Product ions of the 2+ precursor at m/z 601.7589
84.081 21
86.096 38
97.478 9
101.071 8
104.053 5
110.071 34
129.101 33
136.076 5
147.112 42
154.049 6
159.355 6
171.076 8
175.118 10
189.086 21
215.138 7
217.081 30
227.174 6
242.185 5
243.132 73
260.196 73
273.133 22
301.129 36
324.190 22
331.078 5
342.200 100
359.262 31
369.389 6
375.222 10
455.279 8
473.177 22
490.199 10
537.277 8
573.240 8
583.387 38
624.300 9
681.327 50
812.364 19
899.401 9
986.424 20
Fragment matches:
- 175.118: y(1)
- 537.277: y(4)
- 624.300: y(5)
- 681.327: y(6)
- 812.364: y(7)
- 899.401: y(8)
- 986.424: y(9)
- 217.081: b(2)
- 189.086: a(2)
- 101.071: Imm-Q
- 104.053: Imm-M
Proposed sequence: SESSMGSFSQR
Reliability: 0.99
Could also be: nothing close
Elemental formula: C47H75N15O20S; Calculated mass: 1201.5034 Da; Explained intensity: 22%; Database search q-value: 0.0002; From protein: PH domain-containing protein YHR131C (YHR131C, P38835); Organism: Saccharomyces cerevisiae; Observed mass: 1201.503 Da; Stretches of unproven order: S1-E2, F8-Q10

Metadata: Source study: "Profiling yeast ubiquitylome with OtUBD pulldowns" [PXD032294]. The sample was taken from Saccharomyces cerevisiae. Experimental condition: material: whole cell lysate, affinity pulldown eluate; medium: YPD; time: mid-exponential phase. The peptides come from proteins digested with trypsin. Data were collected on Q Exactive.